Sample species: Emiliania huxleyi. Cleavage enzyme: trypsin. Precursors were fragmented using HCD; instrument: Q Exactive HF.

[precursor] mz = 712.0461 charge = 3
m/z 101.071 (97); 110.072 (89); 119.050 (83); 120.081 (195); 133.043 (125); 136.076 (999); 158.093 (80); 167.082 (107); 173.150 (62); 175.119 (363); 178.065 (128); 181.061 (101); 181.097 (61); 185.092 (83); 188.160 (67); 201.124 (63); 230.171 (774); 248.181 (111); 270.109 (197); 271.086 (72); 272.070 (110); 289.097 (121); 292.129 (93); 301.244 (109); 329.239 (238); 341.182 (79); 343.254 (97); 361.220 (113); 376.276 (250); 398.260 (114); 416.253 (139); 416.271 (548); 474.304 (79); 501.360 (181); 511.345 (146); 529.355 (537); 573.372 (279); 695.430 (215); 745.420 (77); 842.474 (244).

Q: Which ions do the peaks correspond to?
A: {"175.119": "y1", "361.220": "y3", "474.304": "y4", "573.372": "y5", "745.420": "y7", "842.474": "y8", "329.239": "b1", "416.271": "b2", "529.355": "b3", "158.093": "y1-NH3", "398.260": "b2-H2O", "511.345": "b3-H2O", "695.430": "b5-H2O", "301.244": "a1", "501.360": "a3", "167.082": "int(PS-H2O)", "185.092": "int(PS)", "201.124": "int(SI)", "270.109": "int(PGD)", "289.097": "int(QC(+57.02))", "292.129": "int(YQ)", "101.071": "Q immonium", "133.043": "C(cam) immonium", "136.076": "Y immonium", "230.171": "intact tag"}

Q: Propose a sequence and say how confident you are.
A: (+229.16)-VSIPSYQC(+57.02)QPGDVLSVR
P(correct): 0.99

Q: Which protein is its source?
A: Small ribosomal subunit protein uS4c (rps4, Q4G3A4), residues 124 to 140.

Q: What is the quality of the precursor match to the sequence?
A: By calculation the m/z is 712.0437, which means an error of +3.4 ppm.